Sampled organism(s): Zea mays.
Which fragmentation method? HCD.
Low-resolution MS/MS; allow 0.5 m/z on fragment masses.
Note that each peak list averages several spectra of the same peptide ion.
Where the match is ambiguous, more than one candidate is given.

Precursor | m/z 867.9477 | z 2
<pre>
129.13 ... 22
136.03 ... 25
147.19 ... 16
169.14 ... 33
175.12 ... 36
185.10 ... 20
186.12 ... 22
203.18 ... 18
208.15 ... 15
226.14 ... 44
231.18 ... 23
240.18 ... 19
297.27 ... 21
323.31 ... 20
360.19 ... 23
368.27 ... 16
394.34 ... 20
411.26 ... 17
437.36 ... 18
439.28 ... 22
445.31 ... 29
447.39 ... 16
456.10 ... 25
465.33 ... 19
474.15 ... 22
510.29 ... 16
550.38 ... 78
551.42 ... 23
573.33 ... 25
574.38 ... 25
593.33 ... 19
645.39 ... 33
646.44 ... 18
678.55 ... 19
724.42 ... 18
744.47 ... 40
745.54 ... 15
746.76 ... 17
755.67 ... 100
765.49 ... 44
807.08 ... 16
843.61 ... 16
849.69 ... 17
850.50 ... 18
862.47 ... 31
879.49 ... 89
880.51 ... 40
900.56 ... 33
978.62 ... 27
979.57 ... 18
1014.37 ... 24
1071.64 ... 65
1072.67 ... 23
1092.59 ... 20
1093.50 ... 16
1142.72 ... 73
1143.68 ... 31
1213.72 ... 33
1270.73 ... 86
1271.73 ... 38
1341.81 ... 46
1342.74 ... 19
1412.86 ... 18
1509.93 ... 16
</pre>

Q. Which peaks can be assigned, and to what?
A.
755.67 → y17²⁺
1270.73 → y14
1142.72 → y12
1071.64 → y11
1341.81 → y15
226.14 → b3
744.47 → y7
1271.73 → y14+i
175.12 → y1
645.39 → y6
900.56 → y9
1213.72 → y13
1143.68 → y12+i
445.31 → y4
574.38 → y5
394.34 → b5
323.31 → b4
465.33 → b6
1342.74 → y15+i
593.33 → b8
437.36 → a6
1412.86 → y16
843.61 → y8
447.39 → b6-H2O
1509.93 → y17
745.54 → y7+i
208.15 → b3-H2O

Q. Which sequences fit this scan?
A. GPAPAAGAAGNGVVAEAAQR 0.99

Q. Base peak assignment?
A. The signal at m/z 755.67 corresponds to y17²⁺, namely the last 17 residues (PAAGAAGNGVVAEAAQR), charge 2+.

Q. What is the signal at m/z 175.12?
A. The signal at m/z 175.12 is annotated y1: the last residue (R), charge 1+.